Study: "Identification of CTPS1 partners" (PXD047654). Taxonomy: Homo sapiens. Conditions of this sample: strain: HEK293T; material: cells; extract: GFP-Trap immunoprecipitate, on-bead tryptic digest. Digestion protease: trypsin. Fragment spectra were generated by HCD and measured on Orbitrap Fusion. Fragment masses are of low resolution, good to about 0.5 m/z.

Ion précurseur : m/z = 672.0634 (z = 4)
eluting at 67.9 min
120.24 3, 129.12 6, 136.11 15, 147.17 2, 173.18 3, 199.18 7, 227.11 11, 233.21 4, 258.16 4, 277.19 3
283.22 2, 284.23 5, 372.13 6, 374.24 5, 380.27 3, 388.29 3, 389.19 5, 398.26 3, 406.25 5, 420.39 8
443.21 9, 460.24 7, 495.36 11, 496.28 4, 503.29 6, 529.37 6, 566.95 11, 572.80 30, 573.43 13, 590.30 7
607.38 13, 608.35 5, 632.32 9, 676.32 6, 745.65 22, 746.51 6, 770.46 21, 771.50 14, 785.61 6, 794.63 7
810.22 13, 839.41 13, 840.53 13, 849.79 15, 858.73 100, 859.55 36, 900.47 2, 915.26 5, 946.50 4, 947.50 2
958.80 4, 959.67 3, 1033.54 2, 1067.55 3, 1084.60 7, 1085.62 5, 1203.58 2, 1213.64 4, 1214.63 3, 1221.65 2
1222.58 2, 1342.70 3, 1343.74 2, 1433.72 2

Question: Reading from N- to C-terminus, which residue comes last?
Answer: Lysine, K.

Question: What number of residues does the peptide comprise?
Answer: The peptide is 22 residues long.

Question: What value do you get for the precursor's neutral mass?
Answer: 2684.224 Da, found by subtracting 1.00728 from the m/z and multiplying the difference by 4.

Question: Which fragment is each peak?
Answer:
- 147.17: y1 +K
- 284.23: y2 +H
- 398.26: y3 +N
- 495.36: y4 +P
- 770.46: y7 +SST
- 1084.60: y9 +WK
- 1213.64: y10 +E
- 1342.70: y11 +E
- 745.65: y12²⁺ +F
- 858.73: y14²⁺ +PE
- 572.80: y14³⁺
- 915.26: y15²⁺ +L
- 258.16: b2 +QE
- 389.19: b3 +M
- 460.24: b4 +A
- 380.27: y3-H2O
- 372.13: b3-NH3
- 443.21: b4-NH3
- 590.30: b5-NH3
- 839.41: b7-H2O
- 607.38: b5 or y10²⁺
- 810.22: y13²⁺ or y20³⁺
- 849.79: y14-H2O²⁺ or y14-NH3²⁺
- 120.24: imm F
- 136.11: imm Y
- 496.28: y4 iso1
- 1085.62: y9 iso1

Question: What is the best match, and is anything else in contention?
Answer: QEMAFYSLPEFEEWKSSTPNHK
Assignment confidence: 99%

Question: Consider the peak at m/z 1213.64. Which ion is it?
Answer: Peak m/z 1213.64 -> y10: the last 10 residues (EWKSSTPNHK), charge 1+.